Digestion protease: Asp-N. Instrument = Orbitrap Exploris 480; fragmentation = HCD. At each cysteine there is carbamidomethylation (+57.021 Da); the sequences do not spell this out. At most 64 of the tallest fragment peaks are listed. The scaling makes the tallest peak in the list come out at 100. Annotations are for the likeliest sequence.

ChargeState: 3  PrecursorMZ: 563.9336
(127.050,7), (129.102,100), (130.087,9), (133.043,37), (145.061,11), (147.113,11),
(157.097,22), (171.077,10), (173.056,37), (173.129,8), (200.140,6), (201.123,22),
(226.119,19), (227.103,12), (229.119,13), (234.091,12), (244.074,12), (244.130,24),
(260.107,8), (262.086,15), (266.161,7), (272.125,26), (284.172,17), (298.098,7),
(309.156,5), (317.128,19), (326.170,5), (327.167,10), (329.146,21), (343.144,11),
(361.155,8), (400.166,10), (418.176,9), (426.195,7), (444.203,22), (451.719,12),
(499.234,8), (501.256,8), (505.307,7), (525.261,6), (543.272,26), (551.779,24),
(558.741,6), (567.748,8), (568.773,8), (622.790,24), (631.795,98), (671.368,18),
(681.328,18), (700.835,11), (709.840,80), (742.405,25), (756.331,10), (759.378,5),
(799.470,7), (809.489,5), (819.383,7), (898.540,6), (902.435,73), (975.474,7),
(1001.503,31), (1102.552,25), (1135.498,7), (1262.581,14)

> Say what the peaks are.
147.113 is y_1, 284.172 is y_2, 444.203 is y_3, 543.272 is y_4, 671.368 is y_5, 742.405 is y_6, 902.435 is y_7, 451.719 is y_7^2+, 1001.503 is y_8, 501.256 is y_8^2+, 1102.552 is y_9, 551.779 is y_9^2+, 1262.581 is y_10, 631.795 is y_10^2+, 681.328 is y_11^2+, 709.840 is y_12^2+, 759.378 is y_13^2+, 173.056 is b_2, 272.125 is b_3, 329.146 is b_4, 129.102 is y_1-H2O, 130.087 is y_1-NH3, 266.161 is y_2-H2O, 426.195 is y_3-H2O, 525.261 is y_4-H2O, 622.790 is y_10-H2O^2+, 700.835 is y_12-H2O^2+, 145.061 is a_2, 244.130 is a_3, 157.097 is int. GV, 173.129 is int. TV-CO, 200.140 is int. AK, 201.123 is int. TV, 234.091 is int. CT-CO, 244.074 is int. CT-H2O, 260.107 is int. VC, 262.086 is int. CT, 298.098 is int. CH, 317.128 is int. GVC, 343.144 is int. VCT-H2O, 361.155 is int. VCT, 418.176 is int. GVCT, 133.043 is Imm-C(cam)

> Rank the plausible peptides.
DGVGVCTVCAKVCHK - high